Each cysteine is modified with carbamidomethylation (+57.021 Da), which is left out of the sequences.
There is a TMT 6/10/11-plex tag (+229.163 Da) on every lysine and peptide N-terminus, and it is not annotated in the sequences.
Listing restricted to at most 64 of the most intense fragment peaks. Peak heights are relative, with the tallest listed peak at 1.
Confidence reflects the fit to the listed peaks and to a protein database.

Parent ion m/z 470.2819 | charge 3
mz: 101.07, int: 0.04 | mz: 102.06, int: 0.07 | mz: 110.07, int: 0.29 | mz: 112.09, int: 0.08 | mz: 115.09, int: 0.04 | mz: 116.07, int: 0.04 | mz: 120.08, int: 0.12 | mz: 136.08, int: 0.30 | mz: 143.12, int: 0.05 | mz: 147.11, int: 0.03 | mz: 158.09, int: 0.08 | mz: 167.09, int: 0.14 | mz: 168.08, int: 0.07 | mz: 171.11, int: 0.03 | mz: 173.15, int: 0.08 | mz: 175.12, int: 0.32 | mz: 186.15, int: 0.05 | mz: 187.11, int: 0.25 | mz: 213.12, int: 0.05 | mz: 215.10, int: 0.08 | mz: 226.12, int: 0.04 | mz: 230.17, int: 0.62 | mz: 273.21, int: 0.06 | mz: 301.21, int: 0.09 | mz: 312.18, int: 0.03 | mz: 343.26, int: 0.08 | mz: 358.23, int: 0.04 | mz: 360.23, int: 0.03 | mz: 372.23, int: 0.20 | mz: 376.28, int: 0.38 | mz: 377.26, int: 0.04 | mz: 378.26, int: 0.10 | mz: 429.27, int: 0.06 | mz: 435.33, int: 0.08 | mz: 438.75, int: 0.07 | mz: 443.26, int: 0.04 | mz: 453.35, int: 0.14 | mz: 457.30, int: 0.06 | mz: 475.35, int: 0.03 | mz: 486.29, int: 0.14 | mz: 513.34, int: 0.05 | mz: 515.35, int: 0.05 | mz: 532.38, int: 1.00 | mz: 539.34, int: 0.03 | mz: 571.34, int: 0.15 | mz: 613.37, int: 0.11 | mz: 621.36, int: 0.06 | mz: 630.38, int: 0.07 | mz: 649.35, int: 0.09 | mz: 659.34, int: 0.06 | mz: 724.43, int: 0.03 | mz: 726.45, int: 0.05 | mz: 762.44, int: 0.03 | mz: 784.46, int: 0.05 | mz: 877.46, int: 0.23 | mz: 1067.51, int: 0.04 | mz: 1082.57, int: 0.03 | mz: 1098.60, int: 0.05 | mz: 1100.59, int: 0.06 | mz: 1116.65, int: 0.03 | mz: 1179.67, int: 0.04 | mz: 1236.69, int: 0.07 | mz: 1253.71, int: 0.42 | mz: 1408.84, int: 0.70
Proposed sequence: AQGYLDKR
Probability correct: 99%
Modified residues: only the fixed ones; Calculated monoisotopic mass: 1407.8240 Da; Matched intensity: 50%; Bonds covered: 7 of 7; Protein match: Flavonol reductase/cinnamoyl-CoA reductase (H16_B2168, Q0JZ74); Location: 328-335
Fragment ions:
immonium Q 101.07
immonium R-NH3 112.09
immonium Y 136.08
y1-NH3 158.09
y1 175.12
intact tag 230.17
a1 273.21
b1 301.21
b2 429.27
b3 486.29
y2-NH3 515.35
y2 532.38
a4 621.36
y3-NH3 630.38
b4 649.35
b5 762.44
b6 877.46
parent 1408.84

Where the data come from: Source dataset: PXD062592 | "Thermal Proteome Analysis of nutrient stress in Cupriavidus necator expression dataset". The material is from Cupriavidus necator H16. Sample details: strain: H16; material: cells. The digesting enzyme was trypsin. The mass spectrometer used for acquisition was Q Exactive. Peaks come from MaxQuant's processed lists, in which most multiply charged fragments are given as 1+.